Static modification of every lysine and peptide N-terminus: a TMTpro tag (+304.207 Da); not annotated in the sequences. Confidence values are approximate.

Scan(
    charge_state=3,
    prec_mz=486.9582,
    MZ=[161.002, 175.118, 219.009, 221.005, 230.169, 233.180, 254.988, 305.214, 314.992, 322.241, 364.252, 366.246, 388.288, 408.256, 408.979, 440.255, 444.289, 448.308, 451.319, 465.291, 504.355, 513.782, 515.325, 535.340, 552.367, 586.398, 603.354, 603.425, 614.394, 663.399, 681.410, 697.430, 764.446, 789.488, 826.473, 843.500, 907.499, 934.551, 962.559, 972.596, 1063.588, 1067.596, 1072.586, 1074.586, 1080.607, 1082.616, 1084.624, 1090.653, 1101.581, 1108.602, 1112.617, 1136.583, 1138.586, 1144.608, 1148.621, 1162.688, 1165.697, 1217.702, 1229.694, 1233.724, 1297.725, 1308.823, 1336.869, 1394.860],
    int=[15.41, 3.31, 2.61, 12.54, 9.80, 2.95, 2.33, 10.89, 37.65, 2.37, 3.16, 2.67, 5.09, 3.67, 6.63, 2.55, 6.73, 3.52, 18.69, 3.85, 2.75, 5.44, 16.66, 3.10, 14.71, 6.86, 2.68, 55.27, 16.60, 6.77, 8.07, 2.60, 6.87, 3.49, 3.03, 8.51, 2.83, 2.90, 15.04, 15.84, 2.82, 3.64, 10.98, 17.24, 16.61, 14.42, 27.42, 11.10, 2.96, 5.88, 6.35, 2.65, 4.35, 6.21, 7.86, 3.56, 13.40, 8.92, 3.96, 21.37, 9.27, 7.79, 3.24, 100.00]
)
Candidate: RAVM[+15.9949]ETK - 99%
Mods: oxidation on M4
Chemical formula: C50[13C]14H113N13[15N]4O18S
Mass error: +0.4 ppm
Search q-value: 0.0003
From protein: Fatty-acid amide hydrolase 1 (Faah, O08914)
Location: 344-350
Precursor neutral mass: 1457.853 Da
Order not shown by the fragments: R1-M4
Peaks accounted for:
- 451.319: y_1 +K
- 552.367: y_2 +T
- 681.410: y_3 +E
- 907.499: b_5
- 535.340: y_2-NH3
- 663.399: y_3-H2O
- 764.446: y_4-CH4SO
- 934.551: y_6-CH4SO
- 515.325: b_2-NH3
- 614.394: b_3-NH3
- 843.500: b_5-CH4SO
- 504.355: a_2
- 603.425: a_3
- 305.214: intact tag

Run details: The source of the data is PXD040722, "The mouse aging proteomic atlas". Sample species: Mus musculus. Sample conditions: strain: C57BL/6J; genotype: wild type; mixed in run: ages 6, 15, 24 and 30 months. Proteolytic enzyme: trypsin. The instrument used was Orbitrap Fusion Lumos.